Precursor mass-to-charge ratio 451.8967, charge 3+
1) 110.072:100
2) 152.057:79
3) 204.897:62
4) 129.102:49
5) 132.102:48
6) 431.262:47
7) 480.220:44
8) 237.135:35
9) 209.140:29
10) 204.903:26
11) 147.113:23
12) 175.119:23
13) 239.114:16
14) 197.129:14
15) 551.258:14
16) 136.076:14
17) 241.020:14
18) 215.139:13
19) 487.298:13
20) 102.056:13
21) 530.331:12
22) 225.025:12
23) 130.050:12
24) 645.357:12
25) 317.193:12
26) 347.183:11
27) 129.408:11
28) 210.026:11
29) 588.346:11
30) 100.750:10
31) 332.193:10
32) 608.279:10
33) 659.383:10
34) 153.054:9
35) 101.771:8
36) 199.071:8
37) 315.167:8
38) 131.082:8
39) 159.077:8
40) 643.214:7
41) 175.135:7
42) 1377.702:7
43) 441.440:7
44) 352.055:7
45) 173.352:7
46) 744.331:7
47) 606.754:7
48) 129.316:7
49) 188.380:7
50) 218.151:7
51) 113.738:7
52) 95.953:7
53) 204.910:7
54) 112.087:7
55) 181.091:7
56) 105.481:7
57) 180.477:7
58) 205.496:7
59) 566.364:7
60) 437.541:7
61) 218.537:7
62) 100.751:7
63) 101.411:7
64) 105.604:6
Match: HVQDAGTDVVNAK - 99%
Monoisotopic mass: 1352.6684 Da
Intensity explained: 40%
Source protein: malate dehydrogenase (MDH2, A0A1Q9DTG2)
Location: 664-676
Identified fragments: 110.072 = H immonium; 129.102 = y1-H2O; 431.262 = y4; 480.220 = b4; 237.135 = b2; 209.140 = a2; 147.113 = y1; 551.258 = b5; 530.331 = y5; 645.357 = y6; 347.183 = b3-H2O; 332.193 = y3; 608.279 = b6; 315.167 = y3-NH3; 218.151 = y2

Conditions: Digestion of the proteins employed trypsin. The instrument was Q Exactive.